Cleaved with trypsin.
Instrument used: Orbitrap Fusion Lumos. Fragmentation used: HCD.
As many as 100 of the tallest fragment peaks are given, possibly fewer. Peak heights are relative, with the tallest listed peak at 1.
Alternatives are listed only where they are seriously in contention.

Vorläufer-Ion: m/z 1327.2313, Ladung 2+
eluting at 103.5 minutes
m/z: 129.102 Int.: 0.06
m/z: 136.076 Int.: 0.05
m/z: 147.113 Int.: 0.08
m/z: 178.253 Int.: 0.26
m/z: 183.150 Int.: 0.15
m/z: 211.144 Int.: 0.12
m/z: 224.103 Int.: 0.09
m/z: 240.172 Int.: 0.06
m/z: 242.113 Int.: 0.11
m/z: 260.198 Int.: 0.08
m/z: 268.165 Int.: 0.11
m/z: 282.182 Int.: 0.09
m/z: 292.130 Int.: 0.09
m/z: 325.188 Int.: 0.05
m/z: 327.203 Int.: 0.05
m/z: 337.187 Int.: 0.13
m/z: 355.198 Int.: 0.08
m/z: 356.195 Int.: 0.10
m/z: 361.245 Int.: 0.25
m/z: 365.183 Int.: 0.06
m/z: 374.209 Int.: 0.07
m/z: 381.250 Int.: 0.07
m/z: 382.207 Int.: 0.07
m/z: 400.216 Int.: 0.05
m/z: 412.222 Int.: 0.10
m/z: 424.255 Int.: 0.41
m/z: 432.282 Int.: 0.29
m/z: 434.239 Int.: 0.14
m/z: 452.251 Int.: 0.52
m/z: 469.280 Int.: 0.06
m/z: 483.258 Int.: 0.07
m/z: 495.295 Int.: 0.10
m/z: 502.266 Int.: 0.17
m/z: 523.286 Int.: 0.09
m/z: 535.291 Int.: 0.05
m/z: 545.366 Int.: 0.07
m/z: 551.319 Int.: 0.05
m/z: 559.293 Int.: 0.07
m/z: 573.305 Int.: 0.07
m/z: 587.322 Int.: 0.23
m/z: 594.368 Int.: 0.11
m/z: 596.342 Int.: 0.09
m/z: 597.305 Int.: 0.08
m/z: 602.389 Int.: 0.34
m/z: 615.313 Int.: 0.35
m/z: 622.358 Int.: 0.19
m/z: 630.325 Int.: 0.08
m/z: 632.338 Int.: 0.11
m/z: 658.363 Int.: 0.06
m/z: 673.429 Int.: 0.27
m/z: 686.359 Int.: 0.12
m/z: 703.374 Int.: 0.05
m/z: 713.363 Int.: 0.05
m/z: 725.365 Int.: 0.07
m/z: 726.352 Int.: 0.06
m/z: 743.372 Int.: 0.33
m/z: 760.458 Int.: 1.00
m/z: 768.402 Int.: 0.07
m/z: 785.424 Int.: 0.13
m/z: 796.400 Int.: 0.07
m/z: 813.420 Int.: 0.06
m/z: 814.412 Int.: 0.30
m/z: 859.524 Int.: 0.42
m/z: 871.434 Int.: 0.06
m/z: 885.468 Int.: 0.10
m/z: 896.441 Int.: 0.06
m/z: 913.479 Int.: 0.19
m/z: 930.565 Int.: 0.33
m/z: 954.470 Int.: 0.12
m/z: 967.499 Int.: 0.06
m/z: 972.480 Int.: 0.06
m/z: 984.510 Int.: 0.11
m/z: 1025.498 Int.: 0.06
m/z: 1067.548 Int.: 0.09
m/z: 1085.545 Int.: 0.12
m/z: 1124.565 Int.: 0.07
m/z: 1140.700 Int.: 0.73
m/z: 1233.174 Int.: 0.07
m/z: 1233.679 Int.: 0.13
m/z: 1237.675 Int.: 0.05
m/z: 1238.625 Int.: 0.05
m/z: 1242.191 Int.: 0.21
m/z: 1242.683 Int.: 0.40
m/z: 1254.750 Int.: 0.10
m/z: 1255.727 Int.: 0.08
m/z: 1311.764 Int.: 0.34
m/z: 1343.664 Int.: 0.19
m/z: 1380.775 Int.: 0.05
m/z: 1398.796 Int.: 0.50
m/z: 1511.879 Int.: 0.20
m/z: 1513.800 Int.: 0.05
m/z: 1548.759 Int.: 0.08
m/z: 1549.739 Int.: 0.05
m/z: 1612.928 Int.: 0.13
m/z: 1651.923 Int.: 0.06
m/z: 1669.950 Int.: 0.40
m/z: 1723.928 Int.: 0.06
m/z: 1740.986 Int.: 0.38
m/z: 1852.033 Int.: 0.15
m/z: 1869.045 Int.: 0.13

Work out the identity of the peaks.
129.102 -> y1-H2O; 136.076 -> Y immonium; 147.113 -> y1; 183.150 -> internal PI-CO; 211.144 -> internal PI; 224.103 -> internal PSG-H2O; 240.172 -> a3; 242.113 -> internal PSG; 260.198 -> y2; 268.165 -> b3; 282.182 -> internal PLA; 292.130 -> internal YQ; 325.188 -> internal NPL; 327.203 -> a4; 337.187 -> b4-H2O; 355.198 -> b4; 361.245 -> y3; 374.209 -> internal PIY; 381.250 -> internal PLAV; 382.207 -> internal GNPL; 412.222 -> b5; 432.282 -> y4; 452.251 -> internal PSGPI; 502.266 -> internal PIYQ; 545.366 -> y5; 573.305 -> internal PIYQA; 602.389 -> y6; 615.313 -> internal PSGPIY; 622.358 -> b7; 630.325 -> internal PIYQAG; 673.429 -> y7; 760.458 -> y8; 785.424 -> b8; 859.524 -> y9; 913.479 -> b9; 930.565 -> y10; 967.499 -> b10-NH3; 984.510 -> b10; 1124.565 -> b12-H2O; 1140.700 -> y12; 1233.174 -> y26-H2O^2+; 1233.679 -> y26-H2O^2+ 13C; 1242.191 -> y26^2+; 1242.683 -> y26^2+ 13C; 1254.750 -> y13; 1311.764 -> y14; 1380.775 -> y15-H2O; 1398.796 -> y15; 1511.879 -> y16; 1612.928 -> y17; 1669.950 -> y18; 1740.986 -> y19; 1852.033 -> y20-NH3; 1869.045 -> y20

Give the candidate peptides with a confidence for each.
VAPSGPIYQAGTLSGNPLAVSAGLATLK (0.99)

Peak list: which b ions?
b3, b4, b5, b7, b8, b9 and b10.